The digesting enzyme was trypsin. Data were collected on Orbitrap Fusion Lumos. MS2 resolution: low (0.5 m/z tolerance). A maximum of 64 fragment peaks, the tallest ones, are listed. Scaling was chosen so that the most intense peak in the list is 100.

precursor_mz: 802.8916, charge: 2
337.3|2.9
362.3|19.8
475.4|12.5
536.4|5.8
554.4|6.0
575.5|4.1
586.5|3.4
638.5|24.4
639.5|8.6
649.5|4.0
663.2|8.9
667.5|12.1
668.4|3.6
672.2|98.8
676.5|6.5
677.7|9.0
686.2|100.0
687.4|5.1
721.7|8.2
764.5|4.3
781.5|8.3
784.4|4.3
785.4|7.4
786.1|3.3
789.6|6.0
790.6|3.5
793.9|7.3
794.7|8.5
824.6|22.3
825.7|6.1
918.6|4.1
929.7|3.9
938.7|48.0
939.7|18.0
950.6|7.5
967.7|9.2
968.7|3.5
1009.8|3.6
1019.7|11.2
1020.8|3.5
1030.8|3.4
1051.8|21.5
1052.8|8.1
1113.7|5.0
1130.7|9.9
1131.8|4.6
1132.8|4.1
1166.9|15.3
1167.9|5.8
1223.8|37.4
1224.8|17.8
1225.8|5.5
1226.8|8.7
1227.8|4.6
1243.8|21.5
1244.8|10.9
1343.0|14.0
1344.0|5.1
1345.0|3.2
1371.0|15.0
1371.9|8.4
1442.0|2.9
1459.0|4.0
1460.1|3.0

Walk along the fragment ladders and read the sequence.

In neutral form, the 2+ precursor at m/z 802.8916 has a mass of 1603.769 Da.

y ladder, read from the C-terminal end, beginning with water plus a proton (19.018):
y(n) 362.3: +343.3 = a gap, left open
y(n) 475.4: +113.1 = L/I
y(n) 638.5: +163.1 = Y
y(n) 824.6: +186.1 = W
y(n) 938.7: +114.1 = N
y(n) 1051.8: +113.1 = L/I
y(n) 1166.9: +115.1 = D
y(n) 1223.8: +56.9 = G
y(n) 1371.0: +147.2 = F
Spacing between the final y ion and MH+: 233.8 = possibly A + Y, or F + S, or H + P, or M(+15.99) + S (order not shown)

The b series is read from the N-terminus and starts from a proton (1.007):
b(n) 554.4: +553.4 = a gap, left open
b(n) 667.5: +113.1 = L/I
b(n) 781.5: +114.0 = N
b(n) 967.7: +186.2 = W
b(n) 1130.7: +163.0 = Y
b(n) 1243.8: +113.1 = L/I
Difference between MH+ less water and the last b ion: 343.0 = a gap, left open

The steps fix <gap 233.8>FGDLNWYL<gap 343.3>, where a mass stands for residues that they leave open. L stands for leucine or isoleucine, which have the same mass.

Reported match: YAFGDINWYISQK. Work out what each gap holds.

233.8 Da is YA, whose residues add up to 234.100.
343.3 Da is SQK, whose residues add up to 343.186.
Its calculated mass is 1603.767 Da, and the precursor gives 1603.769.

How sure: very strong
Annotated peaks:
ion	m/z
y3	362.3
y4	475.4
b5-H2O	536.4
b5	554.4
y5	638.5
y5 13C	639.5
b6-H2O	649.5
b6	667.5
b6 13C	668.4
y11(2+)	686.2
y12(2+)	721.7
b7-NH3	764.5
b7	781.5
y6	824.6
y6 13C	825.7
y7	938.7
y7 13C	939.7
b8-NH3	950.6
b8	967.7
b8 13C	968.7
y8	1051.8
y8 13C	1052.8
b9-NH3	1113.7
b9	1130.7
b9 13C	1131.8
y9	1166.9
y9 13C	1167.9
y10	1223.8
y10 13C	1224.8
b10-NH3	1226.8
b10-NH3 13C	1227.8
b10	1243.8
b10 13C	1244.8
y11	1371.0
y11 13C	1371.9